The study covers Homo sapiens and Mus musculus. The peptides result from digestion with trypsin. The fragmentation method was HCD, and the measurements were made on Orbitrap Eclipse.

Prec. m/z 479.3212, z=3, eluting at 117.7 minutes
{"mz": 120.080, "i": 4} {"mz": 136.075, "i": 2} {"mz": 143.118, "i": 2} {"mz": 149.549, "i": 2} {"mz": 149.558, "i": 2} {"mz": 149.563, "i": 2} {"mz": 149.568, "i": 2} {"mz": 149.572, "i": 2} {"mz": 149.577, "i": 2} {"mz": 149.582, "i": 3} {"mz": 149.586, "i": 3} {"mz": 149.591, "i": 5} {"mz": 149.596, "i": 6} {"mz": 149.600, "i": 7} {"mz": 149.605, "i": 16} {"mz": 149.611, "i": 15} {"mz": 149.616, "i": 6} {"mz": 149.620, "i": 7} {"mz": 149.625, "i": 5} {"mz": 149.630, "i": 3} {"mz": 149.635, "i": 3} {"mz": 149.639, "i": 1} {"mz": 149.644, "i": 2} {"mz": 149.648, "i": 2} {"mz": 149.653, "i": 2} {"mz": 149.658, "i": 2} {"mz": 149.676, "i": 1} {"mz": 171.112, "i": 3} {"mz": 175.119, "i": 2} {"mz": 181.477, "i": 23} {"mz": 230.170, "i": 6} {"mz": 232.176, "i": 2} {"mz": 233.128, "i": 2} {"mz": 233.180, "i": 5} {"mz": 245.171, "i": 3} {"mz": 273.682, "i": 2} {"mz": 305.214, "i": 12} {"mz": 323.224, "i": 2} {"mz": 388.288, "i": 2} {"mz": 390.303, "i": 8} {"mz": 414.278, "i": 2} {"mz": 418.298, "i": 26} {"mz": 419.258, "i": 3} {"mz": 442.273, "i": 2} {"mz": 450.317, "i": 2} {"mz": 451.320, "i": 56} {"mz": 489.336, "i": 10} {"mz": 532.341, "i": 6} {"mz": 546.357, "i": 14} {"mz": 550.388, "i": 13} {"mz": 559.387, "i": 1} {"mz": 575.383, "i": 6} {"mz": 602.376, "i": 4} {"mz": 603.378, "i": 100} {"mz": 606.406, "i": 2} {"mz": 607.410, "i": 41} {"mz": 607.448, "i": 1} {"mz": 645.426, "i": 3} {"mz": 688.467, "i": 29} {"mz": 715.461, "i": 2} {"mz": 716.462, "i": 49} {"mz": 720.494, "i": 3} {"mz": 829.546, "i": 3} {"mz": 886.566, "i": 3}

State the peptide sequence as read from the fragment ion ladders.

The precursor m/z of 479.3212 at charge 3+ translates to a neutral mass of 1434.942 Da.

Reading the y ions from the C-terminus, with water plus a proton (19.018) as the start:
y1 451.320: +432.302 = K(+304.21)
y2 550.388: +99.068 = V
y3 607.410: +57.022 = G
y4 720.494: +113.084 = L/I
Final y -> MH+: 715.46 = a stretch that the mass alone does not identify

With a proton (1.007) as the starting point, the b ladder from the N-terminus reads:
b1 418.298: +417.291 = L/I with the terminal +304.21
b2 489.336: +71.038 = A
b3 546.357: +57.021 = G
b4 603.378: +57.021 = G
b5 716.462: +113.084 = L/I
b6 829.546: +113.084 = L/I
b7 886.566: +57.020 = G
Interval from the last b ion to the full peptide (MH+ less H2O): 531.37 = perhaps K(+304.21) + V (order unknown)

So the match is [TMTpro]-LAGGIIGVK[TMTpro], and its mass works out to 1434.942 Da. Telling L from I takes more than these masses.

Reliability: confident
Fragment matches:
451.320 → y1+
550.388 → y2+
607.410 → y3+
720.494 → y4+
418.298 → b1+
489.336 → b2+
546.357 → b3+
603.378 → b4+
716.462 → b5+
829.546 → b6+
886.566 → b7+
390.303 → a1+
575.383 → a4+
688.467 → a5+
143.118 → int GI-CO
171.112 → int GI
305.214 → tag ion